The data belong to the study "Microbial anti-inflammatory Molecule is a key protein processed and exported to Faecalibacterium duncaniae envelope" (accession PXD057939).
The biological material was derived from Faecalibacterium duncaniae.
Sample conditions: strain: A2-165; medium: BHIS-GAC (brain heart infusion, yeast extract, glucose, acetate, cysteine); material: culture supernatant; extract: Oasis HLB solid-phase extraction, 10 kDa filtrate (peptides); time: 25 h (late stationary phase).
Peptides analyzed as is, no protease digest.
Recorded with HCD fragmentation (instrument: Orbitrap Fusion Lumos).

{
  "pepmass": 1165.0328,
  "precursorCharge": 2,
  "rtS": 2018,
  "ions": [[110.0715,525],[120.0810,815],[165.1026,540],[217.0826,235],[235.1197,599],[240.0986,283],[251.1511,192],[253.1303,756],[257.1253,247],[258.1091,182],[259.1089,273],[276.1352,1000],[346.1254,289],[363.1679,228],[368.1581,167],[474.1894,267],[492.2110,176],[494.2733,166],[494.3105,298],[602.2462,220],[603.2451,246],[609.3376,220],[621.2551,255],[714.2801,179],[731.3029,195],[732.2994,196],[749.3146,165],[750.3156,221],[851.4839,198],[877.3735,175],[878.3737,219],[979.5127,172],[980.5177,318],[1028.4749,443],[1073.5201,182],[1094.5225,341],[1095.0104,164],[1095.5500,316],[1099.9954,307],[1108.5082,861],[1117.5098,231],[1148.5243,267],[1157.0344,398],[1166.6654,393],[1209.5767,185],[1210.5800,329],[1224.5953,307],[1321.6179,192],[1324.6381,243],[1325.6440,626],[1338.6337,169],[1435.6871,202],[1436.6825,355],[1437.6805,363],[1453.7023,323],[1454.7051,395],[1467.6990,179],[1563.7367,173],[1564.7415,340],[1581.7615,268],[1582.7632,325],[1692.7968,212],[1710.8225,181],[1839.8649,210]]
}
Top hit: FQSEEQQQTEDELQDKIHP
How sure: almost certain
Modifications: none
Formula: C98H149N27O39
Theoretical neutral mass: 2328.0506 Da
Mass error: +0.2 ppm
Taxon: Bos taurus
Measured neutral mass: 2328.051 Da
Order taken from the database: F1-Q2, T9-Q14, K16-I17, H18-P19
Ion assignments:
253.13	y2
494.31	y4
609.34	y5
1324.64	y11
276.14	b2
363.17	b3
492.21	b4
621.26	b5
749.31	b6
877.37	b7
235.12	y2-18
1435.69	y12-17
1563.74	y13-17
259.11	b2-17
603.25	b5-18
731.30	b6-18
346.13	int(SEE)
494.27	int(DKIH)
110.07	Imm-H
120.08	Imm-F